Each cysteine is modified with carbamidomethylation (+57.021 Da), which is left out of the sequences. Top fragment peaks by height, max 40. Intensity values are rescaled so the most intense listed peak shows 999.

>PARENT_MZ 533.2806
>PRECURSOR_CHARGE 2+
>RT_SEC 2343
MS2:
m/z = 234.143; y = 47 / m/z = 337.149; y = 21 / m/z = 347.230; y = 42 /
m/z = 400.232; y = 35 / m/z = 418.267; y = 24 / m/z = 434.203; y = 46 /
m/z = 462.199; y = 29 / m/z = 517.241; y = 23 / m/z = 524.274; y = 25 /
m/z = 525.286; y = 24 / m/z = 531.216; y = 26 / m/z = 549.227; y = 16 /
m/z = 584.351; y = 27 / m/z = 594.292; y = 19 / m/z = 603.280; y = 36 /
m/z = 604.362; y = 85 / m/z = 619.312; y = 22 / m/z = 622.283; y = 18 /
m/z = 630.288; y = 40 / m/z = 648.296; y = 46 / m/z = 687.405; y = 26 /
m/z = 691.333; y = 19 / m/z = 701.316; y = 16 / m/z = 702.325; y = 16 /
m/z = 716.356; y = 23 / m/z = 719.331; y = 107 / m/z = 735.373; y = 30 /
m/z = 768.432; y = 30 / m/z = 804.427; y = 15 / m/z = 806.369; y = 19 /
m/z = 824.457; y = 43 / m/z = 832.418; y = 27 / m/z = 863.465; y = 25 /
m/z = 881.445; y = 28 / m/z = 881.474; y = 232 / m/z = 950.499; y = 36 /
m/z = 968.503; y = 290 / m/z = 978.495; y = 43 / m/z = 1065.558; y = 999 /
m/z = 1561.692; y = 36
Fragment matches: 234.143 is y2 +SK | 347.230 is y3 +I | 418.267 is y4 +A | 604.362 is y6 +SV | 824.457 is y8 +GY | 881.474 is y9 +G | 968.503 is y10 +S | 462.199 is b5 | 549.227 is b6 +S | 648.296 is b7 +V | 719.331 is b8 +A | 832.418 is b9 +I | 863.465 is y9-H2O | 950.499 is y10-H2O | 531.216 is b6-H2O | 630.288 is b7-H2O | 701.316 is b8-H2O | 434.203 is a5 | 804.427 is a9 | 524.274 is precursor-H2O²⁺ | 1065.558 is precursor
Putative peptide: PSGGYSVAISK
Posterior probability: 99%
Runners-up: none close
Theoretical neutral mass: 1064.5502 Da; Matched intensity: 82%; Cleavages seen: 8 of 10; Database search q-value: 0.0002; Species: Caulobacter vibrioides; Neutral mass: 1064.547 Da

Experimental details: The sample derives from Caulobacter vibrioides NA1000. The sample: strain: NA1000; material: whole cells. Enzymatic digestion was performed using trypsin. The data come from timsTOF Pro.